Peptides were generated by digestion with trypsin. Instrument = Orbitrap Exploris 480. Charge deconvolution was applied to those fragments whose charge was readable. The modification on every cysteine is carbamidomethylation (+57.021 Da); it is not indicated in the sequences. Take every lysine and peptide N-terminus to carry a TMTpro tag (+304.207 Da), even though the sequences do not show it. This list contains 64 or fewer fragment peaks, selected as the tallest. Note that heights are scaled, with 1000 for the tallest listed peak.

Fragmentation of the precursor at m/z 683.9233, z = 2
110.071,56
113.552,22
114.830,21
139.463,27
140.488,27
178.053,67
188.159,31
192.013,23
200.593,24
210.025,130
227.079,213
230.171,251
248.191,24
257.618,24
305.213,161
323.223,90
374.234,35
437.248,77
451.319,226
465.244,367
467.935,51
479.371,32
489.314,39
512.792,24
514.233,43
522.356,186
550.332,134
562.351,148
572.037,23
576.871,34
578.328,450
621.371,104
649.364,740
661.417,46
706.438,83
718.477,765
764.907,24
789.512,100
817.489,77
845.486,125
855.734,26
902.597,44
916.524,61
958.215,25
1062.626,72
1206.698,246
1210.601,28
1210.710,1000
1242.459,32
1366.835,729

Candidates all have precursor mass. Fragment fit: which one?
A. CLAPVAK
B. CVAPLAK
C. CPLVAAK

A, CLAPVAK.

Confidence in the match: highly likely
Fragment matches: y_1 at 451.319, y_2 at 522.356, y_4 at 718.477, y_5 at 789.512, y_6 at 902.597, b_1 at 465.244, b_2 at 578.328, b_3 at 649.364, b_5 at 845.486, b_6 at 916.524, a_1 at 437.248, a_2 at 550.332, a_3 at 621.371, a_5 at 817.489, p at 1366.835, whole tag at 305.213